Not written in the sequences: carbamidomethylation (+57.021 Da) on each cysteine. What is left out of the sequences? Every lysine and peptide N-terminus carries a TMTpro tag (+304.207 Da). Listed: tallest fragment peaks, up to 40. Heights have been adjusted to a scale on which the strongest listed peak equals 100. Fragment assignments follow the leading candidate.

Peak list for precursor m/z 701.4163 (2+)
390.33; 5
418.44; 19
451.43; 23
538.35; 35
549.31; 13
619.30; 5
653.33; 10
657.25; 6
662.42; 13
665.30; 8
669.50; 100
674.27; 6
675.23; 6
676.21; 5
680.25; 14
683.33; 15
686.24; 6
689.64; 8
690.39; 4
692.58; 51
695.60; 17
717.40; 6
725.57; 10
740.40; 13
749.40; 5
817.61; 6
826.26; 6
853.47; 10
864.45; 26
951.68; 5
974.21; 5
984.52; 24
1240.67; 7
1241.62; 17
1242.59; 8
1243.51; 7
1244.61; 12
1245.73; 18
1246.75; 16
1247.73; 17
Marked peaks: 451.43: y1 +K, 538.35: y2 +S, 653.33: y3 +D, 740.40: y4 +S, 853.47: y5 +L, 984.52: y6 +M, 549.31: b2 +LM, 662.42: b3 +L, 749.40: b4 +S, 864.45: b5 +D, 951.68: b6 +S, 390.33: a1, 418.44: y5-18^2+ or b1, 692.58: p-18^2+
Possible identities: {"LMLSDSK": "very strong, 99%"}
Formula: C49[13C]14H110N10[15N]4O18S | Calculated monoisotopic mass: 1400.8194 Da | Explained intensity: 43% | Backbone bonds with an ion: 6 of 6 | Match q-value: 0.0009 | Species: Homo sapiens

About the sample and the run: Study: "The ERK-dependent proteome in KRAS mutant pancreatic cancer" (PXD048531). The sample was sourced from Homo sapiens. Conditions of this sample: material: cultured cells; health: pancreatic ductal adenocarcinoma (KRAS mutant); extract: total peptides (global proteome); multiplexed conditions: SCH772984 1 uM vs vehicle (DMSO), 1 h and 24 h; fraction: 16. Protease: trypsin. Precursors were fragmented using CID; instrument: Orbitrap Fusion Lumos. Fragments were measured at unit resolution, so match them within 0.5 m/z.